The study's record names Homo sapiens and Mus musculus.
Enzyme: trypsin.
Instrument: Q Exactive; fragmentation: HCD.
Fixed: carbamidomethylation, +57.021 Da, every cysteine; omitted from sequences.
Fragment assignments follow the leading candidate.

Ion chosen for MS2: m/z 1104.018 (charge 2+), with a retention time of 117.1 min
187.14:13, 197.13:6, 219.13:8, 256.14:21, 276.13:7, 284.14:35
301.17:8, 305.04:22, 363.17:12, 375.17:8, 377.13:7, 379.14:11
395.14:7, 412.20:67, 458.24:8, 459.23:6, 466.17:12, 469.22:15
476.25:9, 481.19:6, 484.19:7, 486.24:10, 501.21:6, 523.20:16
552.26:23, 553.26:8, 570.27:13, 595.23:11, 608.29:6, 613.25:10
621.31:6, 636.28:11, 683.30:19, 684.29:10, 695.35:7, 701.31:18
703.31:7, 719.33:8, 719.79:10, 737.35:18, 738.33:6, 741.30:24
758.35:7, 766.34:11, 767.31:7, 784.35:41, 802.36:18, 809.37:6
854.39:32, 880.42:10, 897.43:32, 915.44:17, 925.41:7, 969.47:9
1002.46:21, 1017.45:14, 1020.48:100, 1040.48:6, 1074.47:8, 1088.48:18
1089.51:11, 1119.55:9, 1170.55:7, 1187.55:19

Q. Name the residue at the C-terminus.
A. S (serine).

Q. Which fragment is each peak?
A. 219.13 y2, 552.26 y5, 737.35 y7, 1020.48 y9, 1119.55 y10, 379.14 b3, 466.17 b4, 613.25 b5, 741.30 b6, 854.39 b7, 1017.45 b8, 1088.48 b9, 1187.55 b10, 1002.46 y9-H2O, 595.23 b5-H2O, 363.17 int(SFQ), 377.13 int(FCS-H2O), 395.14 int(FCS), 412.20 int(PWQ), 469.22 int(PWQG), 523.20 int(CSFQ), 570.27 int(PWQGT)

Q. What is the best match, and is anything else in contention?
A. AFCSFQIYAVPWQGTMTLS
Assignment confidence: 0.99
Close rivals: none found

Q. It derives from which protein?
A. Cystatin-C (CST3, P01034, Homo sapiens), residues 121 to 139.

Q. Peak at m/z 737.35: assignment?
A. m/z 737.35 is identified as y7, representing the last 7 residues (QGTMTLS), charge 1+.

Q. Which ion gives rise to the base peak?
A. At m/z 1020.48: y9, corresponding to the last 9 residues (PWQGTMTLS), charge 1+.

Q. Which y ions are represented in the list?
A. y2, y5, y7, y9 and y10.